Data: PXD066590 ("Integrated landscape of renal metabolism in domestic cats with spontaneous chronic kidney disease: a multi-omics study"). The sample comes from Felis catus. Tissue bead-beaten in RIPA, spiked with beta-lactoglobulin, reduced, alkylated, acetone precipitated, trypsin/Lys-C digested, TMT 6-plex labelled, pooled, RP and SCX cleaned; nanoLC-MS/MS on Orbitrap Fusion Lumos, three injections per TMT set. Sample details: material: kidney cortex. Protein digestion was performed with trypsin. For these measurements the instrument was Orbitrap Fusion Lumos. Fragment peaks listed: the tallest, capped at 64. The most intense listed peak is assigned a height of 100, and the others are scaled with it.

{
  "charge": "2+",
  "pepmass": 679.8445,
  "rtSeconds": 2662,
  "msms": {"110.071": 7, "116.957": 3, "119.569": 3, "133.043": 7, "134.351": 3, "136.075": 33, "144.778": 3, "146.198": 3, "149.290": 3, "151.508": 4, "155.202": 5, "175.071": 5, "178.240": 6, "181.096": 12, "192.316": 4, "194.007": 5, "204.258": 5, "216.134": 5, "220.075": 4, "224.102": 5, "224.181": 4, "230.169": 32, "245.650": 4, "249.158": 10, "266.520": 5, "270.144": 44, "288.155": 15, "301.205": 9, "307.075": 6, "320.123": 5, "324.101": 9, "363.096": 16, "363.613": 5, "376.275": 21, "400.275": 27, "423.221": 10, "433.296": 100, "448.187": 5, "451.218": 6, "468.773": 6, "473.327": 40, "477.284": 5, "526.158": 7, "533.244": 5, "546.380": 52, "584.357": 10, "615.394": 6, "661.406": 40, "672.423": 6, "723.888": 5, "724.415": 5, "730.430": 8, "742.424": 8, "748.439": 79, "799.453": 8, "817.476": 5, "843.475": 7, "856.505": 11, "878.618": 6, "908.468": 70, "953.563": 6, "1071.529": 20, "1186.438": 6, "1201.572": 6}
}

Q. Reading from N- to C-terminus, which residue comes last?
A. K, lysine.

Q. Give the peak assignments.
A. y1 +K(tmt) = 376.275 | y2 +G = 433.296 | y3 +I = 546.380 | y4 +D = 661.406 | y5 +S = 748.439 | y6 +C(cam) = 908.468 | y7 +Y = 1071.529 | b2 +SS = 175.071 | b3 +L = 288.155 | b4 +Y = 451.218 | y5-H2O = 730.430 | b3-H2O = 270.144 | a4 = 423.221 | internal YC(cam) = 324.101 | internal C(cam)SD = 363.096 | internal YC(cam)SD = 526.158 | immonium C(cam) = 133.043 | immonium Y = 136.075 | intact tag = 230.169

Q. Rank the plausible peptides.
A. SSLYC(cam)SDIGK(tmt)
Estimated confidence: 0.99

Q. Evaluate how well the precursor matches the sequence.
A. Calculation gives m/z 679.8448, hence an error of -0.4 ppm.